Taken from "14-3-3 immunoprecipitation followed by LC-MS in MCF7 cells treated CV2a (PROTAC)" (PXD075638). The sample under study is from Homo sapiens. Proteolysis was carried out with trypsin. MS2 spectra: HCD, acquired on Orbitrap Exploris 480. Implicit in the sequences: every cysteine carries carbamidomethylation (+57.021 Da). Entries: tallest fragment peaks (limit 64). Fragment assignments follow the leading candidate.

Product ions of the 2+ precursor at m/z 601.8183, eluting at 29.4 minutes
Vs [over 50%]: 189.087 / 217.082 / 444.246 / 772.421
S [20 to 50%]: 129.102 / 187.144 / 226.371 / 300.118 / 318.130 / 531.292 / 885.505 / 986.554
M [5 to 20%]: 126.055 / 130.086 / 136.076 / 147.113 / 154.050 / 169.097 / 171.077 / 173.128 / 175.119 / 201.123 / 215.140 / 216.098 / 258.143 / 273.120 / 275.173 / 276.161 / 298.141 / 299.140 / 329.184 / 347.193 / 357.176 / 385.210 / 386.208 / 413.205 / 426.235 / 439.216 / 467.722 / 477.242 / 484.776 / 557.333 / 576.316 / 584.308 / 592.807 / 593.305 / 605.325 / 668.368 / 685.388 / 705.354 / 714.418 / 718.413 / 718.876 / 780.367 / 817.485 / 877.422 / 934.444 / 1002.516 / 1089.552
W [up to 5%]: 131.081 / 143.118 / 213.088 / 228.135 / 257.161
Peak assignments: y1-H2O (129.102), y1-NH3 (130.086), y1 (147.113), PA internal (169.097), LS-CO internal (173.128), TL-CO internal (187.144), a2 (189.087), LS internal (201.123), TL internal (215.140), SQ internal (216.098), b2 (217.082), y2-H2O (258.143), PAE internal (298.141), b3-H2O (300.118), b3 (318.130), y3-H2O (329.184), y3 (347.193), b4-H2O (413.205), y4-H2O (426.235), y4 (444.246), y9-H2O++ (484.776), y5 (557.333), parent-H2O++ (592.807), parent-NH3++ (593.305), y6-NH3 (668.368), y6 (685.388), y7 (772.421), y8 (885.505), y9 (986.554)
Proposed peptides:
- SETLSQLPAEK (confident)
Calculated mass: 1201.6190 Da
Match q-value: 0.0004
Taxon: Homo sapiens
Order taken from the database: S1-E2, A9-E10